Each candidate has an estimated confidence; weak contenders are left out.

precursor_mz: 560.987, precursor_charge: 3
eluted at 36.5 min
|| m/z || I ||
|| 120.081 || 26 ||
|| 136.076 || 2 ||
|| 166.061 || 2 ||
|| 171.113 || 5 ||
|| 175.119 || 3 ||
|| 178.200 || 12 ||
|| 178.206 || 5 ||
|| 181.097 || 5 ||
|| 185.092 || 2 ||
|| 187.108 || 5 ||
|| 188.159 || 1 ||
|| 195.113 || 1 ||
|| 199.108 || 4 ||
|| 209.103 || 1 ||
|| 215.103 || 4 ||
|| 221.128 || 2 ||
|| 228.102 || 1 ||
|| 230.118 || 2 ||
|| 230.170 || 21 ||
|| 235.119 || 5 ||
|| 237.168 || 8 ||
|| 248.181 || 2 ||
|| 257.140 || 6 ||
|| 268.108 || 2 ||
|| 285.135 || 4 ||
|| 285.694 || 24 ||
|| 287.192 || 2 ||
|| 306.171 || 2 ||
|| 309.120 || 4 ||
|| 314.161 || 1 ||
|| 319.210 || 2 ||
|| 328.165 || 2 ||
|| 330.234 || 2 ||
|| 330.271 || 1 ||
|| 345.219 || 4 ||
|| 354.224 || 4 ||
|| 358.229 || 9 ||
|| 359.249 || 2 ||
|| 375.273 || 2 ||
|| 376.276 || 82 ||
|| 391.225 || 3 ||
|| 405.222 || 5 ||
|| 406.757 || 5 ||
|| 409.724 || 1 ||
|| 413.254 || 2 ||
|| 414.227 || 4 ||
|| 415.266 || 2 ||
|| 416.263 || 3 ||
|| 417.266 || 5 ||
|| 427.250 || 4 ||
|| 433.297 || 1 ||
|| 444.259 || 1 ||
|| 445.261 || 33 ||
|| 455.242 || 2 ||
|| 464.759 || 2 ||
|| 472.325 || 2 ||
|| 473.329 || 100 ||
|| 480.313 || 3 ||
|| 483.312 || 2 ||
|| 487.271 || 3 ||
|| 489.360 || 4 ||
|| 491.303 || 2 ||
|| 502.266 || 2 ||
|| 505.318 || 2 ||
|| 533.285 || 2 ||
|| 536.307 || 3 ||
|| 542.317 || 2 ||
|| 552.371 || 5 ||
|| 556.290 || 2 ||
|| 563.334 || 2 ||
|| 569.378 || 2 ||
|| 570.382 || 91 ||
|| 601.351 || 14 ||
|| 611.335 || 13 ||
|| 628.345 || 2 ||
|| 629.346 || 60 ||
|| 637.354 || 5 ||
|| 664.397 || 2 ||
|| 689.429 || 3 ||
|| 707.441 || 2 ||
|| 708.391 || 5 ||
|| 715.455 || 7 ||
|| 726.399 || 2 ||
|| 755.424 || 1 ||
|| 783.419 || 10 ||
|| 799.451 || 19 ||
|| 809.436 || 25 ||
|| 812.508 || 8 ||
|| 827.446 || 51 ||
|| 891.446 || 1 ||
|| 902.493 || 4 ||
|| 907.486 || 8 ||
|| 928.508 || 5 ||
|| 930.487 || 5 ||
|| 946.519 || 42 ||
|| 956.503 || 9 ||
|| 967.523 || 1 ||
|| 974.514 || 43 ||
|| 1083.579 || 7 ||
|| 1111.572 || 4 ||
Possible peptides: {"(+229.16)-GASPSPTFHPPK(+229.16)": "confident"}
Modifications: a TMT 6/10/11-plex tag on the N-terminus and a TMT 6/10/11-plex tag on K12; Matched intensity: 81%; Cleavages seen: 11 of 11; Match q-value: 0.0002
What each peak is: 376.28 (y1), 473.33 (y2), 237.17 (y2 2+), 570.38 (y3), 285.69 (y3 2+), 707.44 (y4), 354.22 (y4 2+), 287.19 (b1), 358.23 (b2), 445.26 (b3), 542.32 (b4), 629.35 (b5), 726.40 (b6), 827.45 (b7), 974.51 (b8), 1111.57 (b9), 556.29 (b9 2+), 359.25 (y1-NH3), 552.37 (y3-H2O), 689.43 (y4-H2O), 427.25 (b3-H2O), 611.34 (b5-H2O), 708.39 (b6-H2O), 809.44 (b7-H2O), 956.50 (b8-H2O), 330.23 (a2), 417.27 (a3), 601.35 (a5), 799.45 (a7), 946.52 (a8), 1083.58 (a9), 171.11 (int. PT-CO), 181.10 (int. PT-H2O), 185.09 (int. SP), 195.11 (int. PP), 199.11 (int. PT), 235.12 (int. HP), 257.14 (int. FH-CO), 285.14 (int. FH), 120.08 (immonium F), 230.17 (intact tag)

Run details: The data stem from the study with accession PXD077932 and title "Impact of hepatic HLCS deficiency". The sample analysed here came from Mus musculus. Sample details: run type: fraction series; material: liver; genotype: Hlcs floxed; time: 24 h fasted; tmt mix: eGFP-injected control and iCre-injected Hlcs liver knockout; fraction: 5. Protein digestion was performed with trypsin. Fragmentation: HCD; instrument: Orbitrap Fusion Lumos.